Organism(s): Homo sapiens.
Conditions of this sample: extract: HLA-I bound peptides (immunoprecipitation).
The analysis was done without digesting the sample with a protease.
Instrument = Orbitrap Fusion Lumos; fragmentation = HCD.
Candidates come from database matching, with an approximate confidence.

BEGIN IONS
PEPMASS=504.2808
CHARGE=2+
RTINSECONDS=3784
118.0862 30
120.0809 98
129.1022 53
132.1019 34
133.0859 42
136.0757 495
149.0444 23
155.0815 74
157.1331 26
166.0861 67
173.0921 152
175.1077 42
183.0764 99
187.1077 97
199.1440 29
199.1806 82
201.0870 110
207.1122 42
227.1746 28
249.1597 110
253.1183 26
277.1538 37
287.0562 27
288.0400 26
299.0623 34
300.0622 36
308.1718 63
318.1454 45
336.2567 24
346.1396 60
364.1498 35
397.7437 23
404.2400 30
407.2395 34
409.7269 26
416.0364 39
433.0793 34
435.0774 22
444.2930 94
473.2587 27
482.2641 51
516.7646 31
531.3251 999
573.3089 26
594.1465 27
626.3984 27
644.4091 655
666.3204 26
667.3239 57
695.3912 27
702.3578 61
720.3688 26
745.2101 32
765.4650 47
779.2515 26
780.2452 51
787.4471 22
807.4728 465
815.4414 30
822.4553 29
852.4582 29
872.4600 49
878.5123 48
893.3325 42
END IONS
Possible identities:
#1 EAYLSRLGV (prob. 99%)
Matched intensity: 68%
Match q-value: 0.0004
Protein match: Uridine 5'-monophosphate synthase (UMPS, P11172)
Precursor neutral mass: 1006.547 Da
Order not shown by the fragments: none
What each peak is: 118.0862 y1+, 175.1077 y2+, 444.2930 y4+, 531.3251 y5+, 644.4091 y6+, 807.4728 y7+, 404.2400 y7++, 878.5123 y8+, 201.0870 b2+, 364.1498 b3+, 720.3688 b6+, 626.3984 y6-H2O+, 183.0764 b2-H2O+, 346.1396 b3-H2O+, 702.3578 b6-H2O+, 815.4414 b7-H2O+, 872.4600 b8-H2O+, 173.0921 a2+, 249.1597 int YL-CO, 277.1538 int YL, 136.0757 imm Y